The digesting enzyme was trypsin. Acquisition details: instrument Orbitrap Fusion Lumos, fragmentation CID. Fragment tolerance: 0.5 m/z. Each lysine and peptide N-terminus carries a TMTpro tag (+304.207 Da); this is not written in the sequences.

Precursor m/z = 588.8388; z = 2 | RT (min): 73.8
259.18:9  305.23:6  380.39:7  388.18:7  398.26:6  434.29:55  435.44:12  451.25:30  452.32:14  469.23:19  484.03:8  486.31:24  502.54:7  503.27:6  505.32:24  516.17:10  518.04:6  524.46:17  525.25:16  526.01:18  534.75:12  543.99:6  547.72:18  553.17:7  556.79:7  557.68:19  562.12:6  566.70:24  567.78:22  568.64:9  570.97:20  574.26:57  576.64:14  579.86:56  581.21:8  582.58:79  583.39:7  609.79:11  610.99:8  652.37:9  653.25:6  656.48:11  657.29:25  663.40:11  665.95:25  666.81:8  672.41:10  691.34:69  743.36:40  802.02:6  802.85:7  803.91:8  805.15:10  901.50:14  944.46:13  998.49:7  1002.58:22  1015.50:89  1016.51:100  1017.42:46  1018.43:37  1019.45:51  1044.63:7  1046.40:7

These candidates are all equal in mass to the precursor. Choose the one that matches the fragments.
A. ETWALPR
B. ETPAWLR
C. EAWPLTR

C
Matching the b and y ions to the spectrum gives 3 for A, 3 for B and 8 for C.

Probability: 98%
Peak labels:
y4 486.31
y5 672.41
y6 743.36
b1 434.29
b2 505.32
b3 691.34
b5 901.50
b6 1002.58
y2-NH3 259.18
a3 663.40
precursor-H2O++ 579.86
b1 13C 435.44